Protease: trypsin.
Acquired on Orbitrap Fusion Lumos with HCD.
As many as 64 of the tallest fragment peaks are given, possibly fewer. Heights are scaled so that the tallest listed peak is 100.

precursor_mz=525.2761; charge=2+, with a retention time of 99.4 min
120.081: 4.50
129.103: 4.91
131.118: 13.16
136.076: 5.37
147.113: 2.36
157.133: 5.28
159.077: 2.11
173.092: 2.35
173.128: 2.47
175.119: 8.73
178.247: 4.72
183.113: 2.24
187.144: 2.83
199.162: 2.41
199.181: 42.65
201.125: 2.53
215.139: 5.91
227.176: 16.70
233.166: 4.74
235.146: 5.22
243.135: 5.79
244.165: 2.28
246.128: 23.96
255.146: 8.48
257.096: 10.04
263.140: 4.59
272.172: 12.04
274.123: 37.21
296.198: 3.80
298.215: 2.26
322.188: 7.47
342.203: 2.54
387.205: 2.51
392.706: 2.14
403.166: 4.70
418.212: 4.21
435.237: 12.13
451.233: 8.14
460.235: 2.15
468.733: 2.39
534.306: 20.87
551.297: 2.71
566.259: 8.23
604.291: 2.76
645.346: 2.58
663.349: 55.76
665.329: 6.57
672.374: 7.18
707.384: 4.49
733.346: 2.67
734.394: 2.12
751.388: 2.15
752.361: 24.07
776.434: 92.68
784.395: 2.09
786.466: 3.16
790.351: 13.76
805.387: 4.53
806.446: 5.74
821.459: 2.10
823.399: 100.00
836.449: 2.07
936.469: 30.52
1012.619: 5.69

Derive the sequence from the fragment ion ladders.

Neutral precursor mass: 1048.538 Da, from m/z 525.2761 at charge 2+.

y-ion ladder, read starting at the C-terminus, from H2O plus a proton (19.018):
y1 175.119: +156.101 = R
y2 272.172: +97.053 = P
y3 435.237: +163.065 = Y
y4 534.306: +99.069 = V
y5 663.349: +129.043 = E
y6 776.434: +113.085 = L/I
y7 936.469: +160.035 = C(+57.02)
Difference between MH+ and the last y ion: 113.08 = L/I

Take a proton (1.007) as the start and read the b series from the N-terminus:
b2 274.123: +273.116 = a gap that may be C(+57.02) + L/I, or S + W (this step gives no order)
b3 387.205: +113.082 = L/I

The spectrum matches LC(+57.02)IEVYPR, whose calculated mass is 1048.538 Da. The mass differences alone cannot distinguish L from I.

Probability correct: 99%
What each peak is: 136.08 (imm(Y)), 175.12 (y1+), 215.14 (internal-IE-CO), 235.15 (internal-VY-CO), 243.14 (internal-IE), 246.13 (a2+), 255.15 (y2-NH3+), 263.14 (internal-VY), 272.17 (y2+), 274.12 (b2+), 342.20 (internal-IEV), 387.21 (b3+), 403.17 (internal-C(+57.02)IE), 418.21 (y3-NH3+), 435.24 (y3+), 468.73 (y7++), 534.31 (y4+), 663.35 (y5+), 776.43 (y6+), 936.47 (y7+)
Likely co-fragmented peptide: LIASVDEFR (2+, m/z 525.28): 227.18 (b2+), 298.22 (b3+), 322.19 (y2+), 451.23 (y3+), 566.26 (y4+), 665.33 (y5+), 752.36 (y6+), 823.40 (y7+)